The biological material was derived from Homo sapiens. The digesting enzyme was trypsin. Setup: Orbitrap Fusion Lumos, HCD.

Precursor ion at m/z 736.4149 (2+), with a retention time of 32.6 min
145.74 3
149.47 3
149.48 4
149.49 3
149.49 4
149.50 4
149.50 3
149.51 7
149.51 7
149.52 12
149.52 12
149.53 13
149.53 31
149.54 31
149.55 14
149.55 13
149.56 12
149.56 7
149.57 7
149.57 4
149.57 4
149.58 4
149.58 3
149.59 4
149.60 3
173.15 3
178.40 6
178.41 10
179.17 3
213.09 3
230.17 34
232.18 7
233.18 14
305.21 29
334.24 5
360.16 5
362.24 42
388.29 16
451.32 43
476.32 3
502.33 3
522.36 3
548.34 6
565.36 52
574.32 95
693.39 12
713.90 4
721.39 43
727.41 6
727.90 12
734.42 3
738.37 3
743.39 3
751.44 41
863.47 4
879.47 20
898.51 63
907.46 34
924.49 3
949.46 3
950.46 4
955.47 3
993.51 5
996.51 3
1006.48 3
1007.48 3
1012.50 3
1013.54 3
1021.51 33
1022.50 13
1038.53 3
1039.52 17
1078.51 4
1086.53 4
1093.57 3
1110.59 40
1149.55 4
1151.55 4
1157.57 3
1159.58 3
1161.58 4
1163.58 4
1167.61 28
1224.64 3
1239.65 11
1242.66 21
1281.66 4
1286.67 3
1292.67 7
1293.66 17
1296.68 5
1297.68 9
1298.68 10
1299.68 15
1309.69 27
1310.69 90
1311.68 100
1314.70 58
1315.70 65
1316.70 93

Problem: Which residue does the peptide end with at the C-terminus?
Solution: Lysine, written K.

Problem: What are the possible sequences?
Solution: [TMTpro]-GPDFWNK[TMTpro]
Confidence: secure, 99%
Other candidates: none

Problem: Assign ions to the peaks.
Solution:
| m/z | ion |
|---|---|
| 305.21 | intact tag |
| 334.24 | a1 |
| 360.16 | int(PDF) |
| 362.24 | b1 |
| 451.32 | y1 |
| 548.34 | y2-NH3 |
| 565.36 | y2 |
| 574.32 | b3 |
| 693.39 | a4 |
| 721.39 | b4 |
| 727.41 | precursor-H2O^2+ |
| 727.90 | precursor-NH3^2+ |
| 734.42 | y3-NH3 |
| 751.44 | y3 |
| 879.47 | a5 |
| 898.51 | y4 |
| 907.46 | b5 |
| 993.51 | a6 |
| 996.51 | y5-NH3 |
| 1013.54 | y5 |
| 1021.51 | b6 |
| 1093.57 | y6-NH3 |
| 1110.59 | y6 |

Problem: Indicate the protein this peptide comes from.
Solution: Ufm1-specific protease 2 (UFSP2, Q9NUQ7), residues 448 to 454.

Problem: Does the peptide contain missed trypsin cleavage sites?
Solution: None present.